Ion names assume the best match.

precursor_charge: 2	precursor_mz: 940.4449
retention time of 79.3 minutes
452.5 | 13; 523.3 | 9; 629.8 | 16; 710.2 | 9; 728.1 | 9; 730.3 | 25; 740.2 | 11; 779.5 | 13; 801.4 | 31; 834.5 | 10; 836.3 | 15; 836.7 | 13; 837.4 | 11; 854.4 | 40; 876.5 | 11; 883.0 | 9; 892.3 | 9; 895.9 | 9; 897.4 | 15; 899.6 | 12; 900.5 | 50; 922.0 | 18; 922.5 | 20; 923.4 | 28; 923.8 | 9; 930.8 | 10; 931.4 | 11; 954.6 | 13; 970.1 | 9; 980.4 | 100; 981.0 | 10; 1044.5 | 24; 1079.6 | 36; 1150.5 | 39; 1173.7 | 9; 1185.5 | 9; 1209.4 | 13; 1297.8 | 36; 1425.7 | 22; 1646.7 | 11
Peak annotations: 452.5 is y4; 523.3 is y5; 730.3 is b8; 779.5 is y8; 801.4 is b9; 836.3 is y9; 854.4 is y19 2+; 900.5 is b10; 923.4 is y10; 931.4 is prec-H2O 2+; 980.4 is y11; 1044.5 is b12; 1079.6 is y12; 1150.5 is y13; 1297.8 is y14; 1425.7 is y16; 1646.7 is b19
ID: GDPNAGAFAVGSGANAAFASK
Confidence: confident, 99%
Runners-up: nothing close
PTMs: none; Chemical formula: C81H122N24O28; Calculated monoisotopic mass: 1878.8860 Da; Precursor error: -5.7 ppm; Explained intensity: 66%; Bonds covered: 12 of 20

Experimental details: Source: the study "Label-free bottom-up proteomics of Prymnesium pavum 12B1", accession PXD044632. Sample origin: Prymnesium parvum. The sample: strain: 12B1; material: lyophilized cell pellet; extract: tryptic peptides (urea/SDS lysate). The protease here was trypsin. The instrument was Orbitrap Fusion, and the fragmentation method was CID. Fragment tolerance: 0.5 m/z.